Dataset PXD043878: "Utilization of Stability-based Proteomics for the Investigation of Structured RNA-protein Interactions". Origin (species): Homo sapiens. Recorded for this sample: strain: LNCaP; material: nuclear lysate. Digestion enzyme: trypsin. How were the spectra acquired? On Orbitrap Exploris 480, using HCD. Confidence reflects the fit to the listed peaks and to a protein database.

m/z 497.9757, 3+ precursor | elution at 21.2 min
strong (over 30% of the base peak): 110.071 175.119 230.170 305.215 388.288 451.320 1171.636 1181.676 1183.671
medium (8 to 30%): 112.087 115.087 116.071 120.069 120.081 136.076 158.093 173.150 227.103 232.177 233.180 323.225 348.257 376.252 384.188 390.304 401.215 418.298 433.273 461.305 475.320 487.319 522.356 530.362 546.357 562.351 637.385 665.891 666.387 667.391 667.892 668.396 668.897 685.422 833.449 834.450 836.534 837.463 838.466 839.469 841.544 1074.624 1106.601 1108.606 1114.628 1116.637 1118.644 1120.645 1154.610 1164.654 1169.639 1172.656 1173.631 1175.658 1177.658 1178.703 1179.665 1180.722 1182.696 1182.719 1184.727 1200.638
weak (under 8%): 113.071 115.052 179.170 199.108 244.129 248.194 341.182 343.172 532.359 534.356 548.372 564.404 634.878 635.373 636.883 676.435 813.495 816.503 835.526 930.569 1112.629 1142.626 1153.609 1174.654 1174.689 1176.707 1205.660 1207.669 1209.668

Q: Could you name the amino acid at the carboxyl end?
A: It is arginine (R).

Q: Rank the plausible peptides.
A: [TMTpro]-LGSPK[TMTpro]PER
Confidence in the match: 95%

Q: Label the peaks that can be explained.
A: 175.119 is y1; 401.215 is y3; 930.569 is y5; 1074.624 is y7; 418.298 is b1; 475.320 is b2; 562.351 is b3; 546.357 is b5++; 158.093 is y1-NH3; 384.188 is y3-NH3; 390.304 is a1; 534.356 is a3; 112.087 is imm(R-NH3); 305.215 is whole tag

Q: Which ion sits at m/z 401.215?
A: Ion: y3. m/z: 401.215. Corresponds to the last 3 residues (PER), charge 1+.

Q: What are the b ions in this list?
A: b1, b2, b3 and b5.